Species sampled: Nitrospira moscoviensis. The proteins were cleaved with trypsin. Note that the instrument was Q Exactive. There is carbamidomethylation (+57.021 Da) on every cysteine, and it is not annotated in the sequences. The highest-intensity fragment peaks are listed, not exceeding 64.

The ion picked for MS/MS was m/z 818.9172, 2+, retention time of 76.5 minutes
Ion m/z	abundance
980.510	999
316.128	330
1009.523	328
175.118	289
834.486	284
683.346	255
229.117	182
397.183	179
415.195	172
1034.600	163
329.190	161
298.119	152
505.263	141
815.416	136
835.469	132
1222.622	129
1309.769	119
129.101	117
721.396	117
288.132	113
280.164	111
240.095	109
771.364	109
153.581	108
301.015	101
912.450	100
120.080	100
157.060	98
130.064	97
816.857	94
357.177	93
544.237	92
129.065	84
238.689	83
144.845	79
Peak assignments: 175.118 y1, 229.117 int VE, 288.132 a2, 298.119 b2-18, 316.128 b2, 329.190 y3, 397.183 b3-18, 415.195 b3, 544.237 b4, 683.346 y6, 980.510 y9, 1222.622 y11
Potential peptides: {"EWVEIPLSPEQPGR": "99%"}
Mods: none
Calculated monoisotopic mass: 1635.8257 Da
Mass error: -3.6 ppm
Intensity explained: 51%
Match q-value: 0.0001
Organism: Nitrospira moscoviensis
Order not fixed by the main ion series: E1-W2, P6-S8, P9-Q11, P12-G13